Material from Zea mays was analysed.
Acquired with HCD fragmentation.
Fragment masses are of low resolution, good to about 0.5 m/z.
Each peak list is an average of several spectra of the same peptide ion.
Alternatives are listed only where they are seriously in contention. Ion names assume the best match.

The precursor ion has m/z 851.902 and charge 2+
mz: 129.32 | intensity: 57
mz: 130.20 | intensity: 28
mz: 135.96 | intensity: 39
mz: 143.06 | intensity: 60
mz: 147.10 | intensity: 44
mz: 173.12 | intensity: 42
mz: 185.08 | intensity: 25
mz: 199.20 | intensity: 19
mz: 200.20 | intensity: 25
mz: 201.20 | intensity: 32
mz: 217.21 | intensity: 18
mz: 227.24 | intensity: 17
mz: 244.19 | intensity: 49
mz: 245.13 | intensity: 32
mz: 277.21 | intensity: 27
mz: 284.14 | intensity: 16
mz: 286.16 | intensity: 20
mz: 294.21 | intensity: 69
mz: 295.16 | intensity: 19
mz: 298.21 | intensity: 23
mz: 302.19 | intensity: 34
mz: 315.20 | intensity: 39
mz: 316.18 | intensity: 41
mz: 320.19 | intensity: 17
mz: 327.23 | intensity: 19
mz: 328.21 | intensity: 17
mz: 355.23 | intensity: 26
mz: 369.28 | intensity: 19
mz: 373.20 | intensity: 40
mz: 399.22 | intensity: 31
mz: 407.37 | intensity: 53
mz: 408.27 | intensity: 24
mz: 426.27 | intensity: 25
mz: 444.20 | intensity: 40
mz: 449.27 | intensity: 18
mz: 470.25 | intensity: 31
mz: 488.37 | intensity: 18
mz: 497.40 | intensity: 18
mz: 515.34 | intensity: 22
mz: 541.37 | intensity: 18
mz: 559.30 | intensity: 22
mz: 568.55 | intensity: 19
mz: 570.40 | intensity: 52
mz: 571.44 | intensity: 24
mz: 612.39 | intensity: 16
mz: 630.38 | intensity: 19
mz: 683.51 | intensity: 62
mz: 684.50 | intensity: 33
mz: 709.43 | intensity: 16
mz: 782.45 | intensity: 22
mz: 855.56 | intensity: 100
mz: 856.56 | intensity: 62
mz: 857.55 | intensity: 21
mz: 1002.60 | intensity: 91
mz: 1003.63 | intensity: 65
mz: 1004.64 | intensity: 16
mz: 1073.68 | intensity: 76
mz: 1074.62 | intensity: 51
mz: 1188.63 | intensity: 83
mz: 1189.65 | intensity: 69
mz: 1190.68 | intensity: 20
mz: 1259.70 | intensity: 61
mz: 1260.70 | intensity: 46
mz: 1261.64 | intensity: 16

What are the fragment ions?
147.10 y1 +K | 294.21 y2 +F | 407.37 y3 +L | 570.40 y4 +Y | 683.51 y5 +L | 855.56 y7 +GD | 1002.60 y8 +F | 1073.68 y9 +A | 1188.63 y10 +D | 1259.70 y11 +A | 143.06 b2 +AA | 200.20 b3 +G | 315.20 b4 +D | 444.20 b5 +E | 515.34 b6 +A | 277.21 y2-17 | 298.21 b4-17 | 426.27 b5-18 | 497.40 b6-18 | 612.39 b7-18 | 630.38 b7 or y11^2+ | 135.96 immonium Y | 571.44 y4 13C | 684.50 y5 13C | 856.56 y7 13C | 1003.63 y8 13C | 1074.62 y9 13C | 1189.65 y10 13C | 1260.70 y11 13C

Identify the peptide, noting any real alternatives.
AAGDEADAFGDLYLFK
Reliability: high, 99%